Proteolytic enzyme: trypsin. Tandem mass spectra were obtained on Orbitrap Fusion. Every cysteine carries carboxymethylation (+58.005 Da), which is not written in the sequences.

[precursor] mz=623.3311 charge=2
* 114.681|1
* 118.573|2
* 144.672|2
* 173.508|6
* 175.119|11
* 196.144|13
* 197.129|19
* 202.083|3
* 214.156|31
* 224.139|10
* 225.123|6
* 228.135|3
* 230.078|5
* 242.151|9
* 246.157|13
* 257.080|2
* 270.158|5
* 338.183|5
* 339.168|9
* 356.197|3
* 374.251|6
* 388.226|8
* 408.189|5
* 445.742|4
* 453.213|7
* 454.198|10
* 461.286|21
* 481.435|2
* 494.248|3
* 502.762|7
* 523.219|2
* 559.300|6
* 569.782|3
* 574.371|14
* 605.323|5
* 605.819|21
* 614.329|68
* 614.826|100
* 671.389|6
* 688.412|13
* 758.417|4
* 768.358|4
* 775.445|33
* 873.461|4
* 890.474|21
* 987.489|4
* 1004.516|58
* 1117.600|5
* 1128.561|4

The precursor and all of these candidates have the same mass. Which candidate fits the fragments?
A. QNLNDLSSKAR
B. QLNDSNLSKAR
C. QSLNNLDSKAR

Candidate B.

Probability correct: 99%
Interpreted peaks:
| m/z | ion |
|---|---|
| 175.119 | y1 |
| 202.083 | internal-SN |
| 214.156 | a2 |
| 224.139 | b2-H2O |
| 225.123 | b2-NH3 |
| 228.135 | internal-LN |
| 230.078 | internal-ND |
| 242.151 | b2 |
| 246.157 | y2 |
| 338.183 | b3-H2O |
| 339.168 | b3-NH3 |
| 356.197 | b3 |
| 374.251 | y3 |
| 388.226 | y7^2 |
| 445.742 | y8^2 |
| 453.213 | b4-H2O |
| 454.198 | b4-NH3 |
| 461.286 | y4 |
| 494.248 | y9-NH3^2 |
| 502.762 | y9^2 |
| 559.300 | y10^2 |
| 574.371 | y5 |
| 614.329 | parent-H2O^2 |
| 614.826 | parent-NH3^2 |
| 671.389 | y6-NH3 |
| 688.412 | y6 |
| 758.417 | y7-NH3 |
| 768.358 | b7-NH3 |
| 775.445 | y7 |
| 890.474 | y8 |
| 987.489 | y9-NH3 |
| 1004.516 | y9 |
| 1117.600 | y10 |